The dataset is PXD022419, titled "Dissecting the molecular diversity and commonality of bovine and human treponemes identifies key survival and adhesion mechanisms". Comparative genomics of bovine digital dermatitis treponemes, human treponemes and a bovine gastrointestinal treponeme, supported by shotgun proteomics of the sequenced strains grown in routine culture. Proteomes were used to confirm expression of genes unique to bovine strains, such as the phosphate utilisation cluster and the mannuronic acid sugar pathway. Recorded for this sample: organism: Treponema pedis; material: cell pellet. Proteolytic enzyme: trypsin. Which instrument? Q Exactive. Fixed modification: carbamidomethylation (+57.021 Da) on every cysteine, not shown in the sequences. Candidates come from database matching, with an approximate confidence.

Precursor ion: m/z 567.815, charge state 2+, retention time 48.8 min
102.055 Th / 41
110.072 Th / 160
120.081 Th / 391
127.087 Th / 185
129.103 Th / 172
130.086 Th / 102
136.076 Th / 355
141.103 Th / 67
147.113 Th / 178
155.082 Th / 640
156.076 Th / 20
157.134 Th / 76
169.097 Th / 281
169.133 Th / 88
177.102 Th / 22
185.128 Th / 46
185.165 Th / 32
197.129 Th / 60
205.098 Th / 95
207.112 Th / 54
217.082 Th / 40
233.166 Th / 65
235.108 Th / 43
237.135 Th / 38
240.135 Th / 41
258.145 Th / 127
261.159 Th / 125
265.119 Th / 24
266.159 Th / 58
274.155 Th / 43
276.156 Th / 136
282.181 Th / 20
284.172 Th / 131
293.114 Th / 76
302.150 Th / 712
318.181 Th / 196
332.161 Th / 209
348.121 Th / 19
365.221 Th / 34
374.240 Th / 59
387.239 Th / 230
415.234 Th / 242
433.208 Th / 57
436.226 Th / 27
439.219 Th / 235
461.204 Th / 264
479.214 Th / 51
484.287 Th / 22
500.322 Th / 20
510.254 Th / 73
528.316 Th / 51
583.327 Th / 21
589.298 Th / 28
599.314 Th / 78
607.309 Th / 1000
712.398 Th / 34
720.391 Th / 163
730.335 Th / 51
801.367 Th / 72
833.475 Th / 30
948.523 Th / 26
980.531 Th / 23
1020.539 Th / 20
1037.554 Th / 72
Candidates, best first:
#1 PGFLIPAYEK (0.99)
Mods: none
Calculated mass: 1133.6121 Da
Residues whose order the peaks leave open: none
Labelled peaks:
ion	m/z
y1 +K	147.11
y2 +E	276.16
y3 +Y	439.22
y4 +A	510.25
y5 +P	607.31
y6 +I	720.39
y7 +L	833.48
y8 +F	980.53
y9 +G	1037.55
b2 +PG	155.08
b3 +F	302.15
b4 +L	415.23
b5 +I	528.32
y1-H2O	129.10
y1-NH3	130.09
y2-H2O	258.15
y5-H2O	589.30
y9-NH3	1020.54
a2	127.09
a3	274.16
a4	387.24
a5	500.32
PA-CO internal	141.10
PA internal	169.10
GF-CO internal	177.10
GF internal	205.10
AY-CO internal	207.11
FL-CO internal	233.17
AY internal	235.11
FL internal	261.16
YE-CO internal	265.12
IPA internal	282.18
YE internal	293.11
GFL internal	318.18
PAY internal	332.16
PAYE internal	461.20
immonium E	102.06
immonium F	120.08
immonium Y	136.08